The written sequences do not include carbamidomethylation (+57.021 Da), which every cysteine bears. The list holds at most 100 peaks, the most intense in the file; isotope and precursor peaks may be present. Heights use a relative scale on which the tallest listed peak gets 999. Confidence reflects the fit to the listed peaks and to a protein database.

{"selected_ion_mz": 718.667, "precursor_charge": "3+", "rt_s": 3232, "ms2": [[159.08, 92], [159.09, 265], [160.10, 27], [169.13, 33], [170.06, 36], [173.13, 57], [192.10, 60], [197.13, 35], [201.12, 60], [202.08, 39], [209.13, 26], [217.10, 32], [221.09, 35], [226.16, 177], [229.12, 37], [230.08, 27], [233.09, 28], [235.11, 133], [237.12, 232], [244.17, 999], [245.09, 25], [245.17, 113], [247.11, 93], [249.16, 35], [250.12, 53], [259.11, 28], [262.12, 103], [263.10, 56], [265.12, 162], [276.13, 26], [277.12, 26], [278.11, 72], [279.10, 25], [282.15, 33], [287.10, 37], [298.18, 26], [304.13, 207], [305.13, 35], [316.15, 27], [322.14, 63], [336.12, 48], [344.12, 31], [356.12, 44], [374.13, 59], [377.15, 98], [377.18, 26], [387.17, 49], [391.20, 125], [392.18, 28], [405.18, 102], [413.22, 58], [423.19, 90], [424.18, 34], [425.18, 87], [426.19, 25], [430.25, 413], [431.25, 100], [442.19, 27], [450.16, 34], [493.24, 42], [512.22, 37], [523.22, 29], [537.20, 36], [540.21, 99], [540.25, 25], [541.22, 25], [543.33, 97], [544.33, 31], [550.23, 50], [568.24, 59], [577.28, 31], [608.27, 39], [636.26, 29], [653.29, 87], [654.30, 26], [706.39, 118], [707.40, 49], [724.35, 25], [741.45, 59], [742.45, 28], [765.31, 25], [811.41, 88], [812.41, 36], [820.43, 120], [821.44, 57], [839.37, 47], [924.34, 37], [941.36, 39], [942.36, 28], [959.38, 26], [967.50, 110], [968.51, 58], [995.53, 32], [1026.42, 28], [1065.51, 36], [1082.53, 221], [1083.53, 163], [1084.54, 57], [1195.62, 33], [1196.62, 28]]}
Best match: GTYTYGDNSLDFNYLWPK
Est. probability: 99%
Next best: none in contention
Modifications: none
Molecular formula: C101H136N22O31
Calculated mass: 2152.9742 Da
Matched intensity: 79%
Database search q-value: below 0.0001
From protein: TonB-dependent iron-siderophore receptor (VSAL_I0137, B6EP95)
Protein positions: 319-336
Fragment assignments:
mz,ion
159.08,b(2)
159.09,W immonium
160.10,W immonium M+1
173.13,SL-CO internal
201.12,SL internal
202.08,NS internal
221.09,YG internal
226.16,y(2)-H2O
229.12,LD internal
235.11,DF-CO internal
237.12,TY-CO internal
244.17,y(2)
245.17,y(2) M+1
247.11,TY-H2O internal
250.12,NY-CO internal
262.12,FN internal
263.10,DF internal
265.12,TY internal
278.11,NY internal
287.10,GDN internal
304.13,b(3)-H2O
305.13,b(3)-H2O M+1
316.15,SLD internal
322.14,b(3)
336.12,YGD internal
374.13,GDNS internal
377.15,DFN internal
391.20,NYL internal
405.18,b(4)-H2O
413.22,y(3)-NH3
423.19,b(4)
425.18,FNY internal
426.19,FNY internal M+1
430.25,y(3)
431.25,y(3) M+1
450.16,YGDN internal
540.21,DFNY internal
541.22,DFNY internal M+1
543.33,y(4)
544.33,y(4) M+1
568.24,b(5)-H2O
577.28,NYLW internal
706.39,y(5)
707.40,y(5) M+1
820.43,y(6)
821.44,y(6) M+1
941.36,b(9)-H2O
942.36,b(9)-H2O M+1
959.38,b(9)
967.50,y(7)
968.51,y(7) M+1
1065.51,y(8)-NH3
1082.53,y(8)
1083.53,y(8) M+1
1084.54,y(8) M+2
1195.62,y(9)
1196.62,y(9) M+1

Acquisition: Taxon: Aliivibrio salmonicida LFI1238. The sample: strain: LFI1238; medium: minimal medium with 1% beta-chitin as sole carbon source; time: mid-exponential phase. Peptides were generated by digestion with trypsin. The instrument was Q Exactive, and the fragmentation method was HCD.